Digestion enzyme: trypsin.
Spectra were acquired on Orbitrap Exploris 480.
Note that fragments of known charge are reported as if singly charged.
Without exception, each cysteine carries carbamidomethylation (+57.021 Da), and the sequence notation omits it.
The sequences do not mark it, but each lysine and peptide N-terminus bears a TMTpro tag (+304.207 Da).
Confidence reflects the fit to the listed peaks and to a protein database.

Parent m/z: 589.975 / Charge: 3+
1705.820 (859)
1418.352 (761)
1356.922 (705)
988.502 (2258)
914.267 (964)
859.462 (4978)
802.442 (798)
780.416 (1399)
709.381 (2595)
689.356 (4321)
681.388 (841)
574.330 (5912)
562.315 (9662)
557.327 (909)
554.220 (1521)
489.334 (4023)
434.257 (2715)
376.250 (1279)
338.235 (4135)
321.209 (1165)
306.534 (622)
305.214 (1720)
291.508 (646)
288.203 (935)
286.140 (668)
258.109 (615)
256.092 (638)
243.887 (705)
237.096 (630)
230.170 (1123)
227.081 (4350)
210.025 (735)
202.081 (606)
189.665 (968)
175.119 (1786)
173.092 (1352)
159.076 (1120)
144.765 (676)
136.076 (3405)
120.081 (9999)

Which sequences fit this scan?
EQFAEGLDGQTLR, 0.90

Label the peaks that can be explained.
120.081	F immonium
175.119	y1+
258.109	internal-AEG
286.140	internal-GLD
288.203	y2+
305.214	intact tag
434.257	b1+
562.315	b2+
574.330	y5+
681.388	a3+
689.356	y6+
709.381	b3+
780.416	b4+
802.442	y7+
859.462	y8+
988.502	y9+

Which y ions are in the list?
y1, y2, y5, y6, y7, y8 and y9.

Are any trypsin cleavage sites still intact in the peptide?
Missed cleavages: none.